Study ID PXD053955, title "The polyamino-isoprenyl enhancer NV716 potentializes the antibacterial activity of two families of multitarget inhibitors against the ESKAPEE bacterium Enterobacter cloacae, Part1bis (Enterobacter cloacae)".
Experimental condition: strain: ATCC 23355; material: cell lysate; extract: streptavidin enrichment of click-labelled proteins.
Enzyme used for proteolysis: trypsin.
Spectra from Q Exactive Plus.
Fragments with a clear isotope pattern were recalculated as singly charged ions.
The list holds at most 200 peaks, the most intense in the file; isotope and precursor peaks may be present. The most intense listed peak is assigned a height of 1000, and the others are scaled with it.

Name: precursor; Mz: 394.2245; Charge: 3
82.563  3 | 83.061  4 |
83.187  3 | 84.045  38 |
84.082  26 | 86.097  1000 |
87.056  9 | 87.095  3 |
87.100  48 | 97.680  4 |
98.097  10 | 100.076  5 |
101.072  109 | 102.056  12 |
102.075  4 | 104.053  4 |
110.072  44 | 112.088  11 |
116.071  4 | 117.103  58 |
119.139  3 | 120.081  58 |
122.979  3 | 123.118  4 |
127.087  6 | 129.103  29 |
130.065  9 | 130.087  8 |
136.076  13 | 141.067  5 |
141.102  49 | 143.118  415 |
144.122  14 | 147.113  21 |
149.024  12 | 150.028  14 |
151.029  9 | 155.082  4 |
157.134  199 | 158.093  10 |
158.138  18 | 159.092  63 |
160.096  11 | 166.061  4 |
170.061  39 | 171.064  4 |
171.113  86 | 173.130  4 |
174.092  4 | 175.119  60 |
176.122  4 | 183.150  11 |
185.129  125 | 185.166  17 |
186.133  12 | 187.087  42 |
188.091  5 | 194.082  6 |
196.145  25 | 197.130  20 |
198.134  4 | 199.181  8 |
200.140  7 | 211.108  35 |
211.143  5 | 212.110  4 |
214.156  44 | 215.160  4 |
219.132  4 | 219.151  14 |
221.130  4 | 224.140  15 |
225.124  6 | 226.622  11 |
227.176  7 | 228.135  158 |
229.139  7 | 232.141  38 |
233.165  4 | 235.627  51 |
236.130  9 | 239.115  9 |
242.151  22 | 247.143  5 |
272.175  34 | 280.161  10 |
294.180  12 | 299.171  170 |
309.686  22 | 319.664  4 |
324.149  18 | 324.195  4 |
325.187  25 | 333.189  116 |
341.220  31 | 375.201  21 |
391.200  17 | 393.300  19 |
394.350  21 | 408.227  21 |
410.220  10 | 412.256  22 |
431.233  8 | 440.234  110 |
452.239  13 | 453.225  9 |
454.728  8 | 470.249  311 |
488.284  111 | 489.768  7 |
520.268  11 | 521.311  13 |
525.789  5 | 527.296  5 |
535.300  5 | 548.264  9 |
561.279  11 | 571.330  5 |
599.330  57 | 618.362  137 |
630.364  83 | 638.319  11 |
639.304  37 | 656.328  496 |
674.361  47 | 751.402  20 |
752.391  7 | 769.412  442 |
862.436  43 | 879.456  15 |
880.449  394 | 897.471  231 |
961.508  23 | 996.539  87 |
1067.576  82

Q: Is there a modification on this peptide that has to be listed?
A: Modifications to report: none.

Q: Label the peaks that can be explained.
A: 175.119: y1 +R; 232.141: y2 +G; 333.189: y3 +T; 470.249: y4 +H; 235.627: y4^2; 656.328: y5 +W; 769.412: y6 +L; 897.471: y7 +Q; 996.539: y8 +V; 1067.576: y9 +A; 185.129: b2 +IA; 412.256: b4 +VQ; 158.093: y1-NH3; 452.239: y4-H2O; 453.225: y4-NH3; 226.622: y4-H2O^2; 638.319: y5-H2O; 639.304: y5-NH3; 319.664: y5-H2O^2; 751.402: y6-H2O; 752.391: y6-NH3; 879.456: y7-H2O; 880.449: y7-NH3; 440.234: y7-H2O^2; 489.768: y8-H2O^2; 157.134: a2; 143.118: internal AV-CO; 171.113: internal AV; 200.140: internal VQ-CO; 214.156: internal QL-CO; 228.135: internal VQ; 239.115: internal HT; 242.151: internal QL; 299.171: internal AVQ; 324.149: internal WH; 341.220: internal VQL; 527.296: internal VQLW; 84.045: immonium Q-NH3; 86.097: immonium L/I; 101.072: immonium Q; 110.072: immonium H; 112.088: immonium R-NH3; 159.092: immonium W; 87.100: immonium L/I+i; 102.075: immonium Q+i; 144.122: internal AV-CO+i; 158.138: a2+i; 160.096: immonium W+i; 176.122: y1+i; 186.133: b2+i; 215.160: internal QL-CO+i; 229.139: internal VQ+i; 236.130: y4^2+i

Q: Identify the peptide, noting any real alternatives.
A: IAVQLWHTGR (confidence 99%)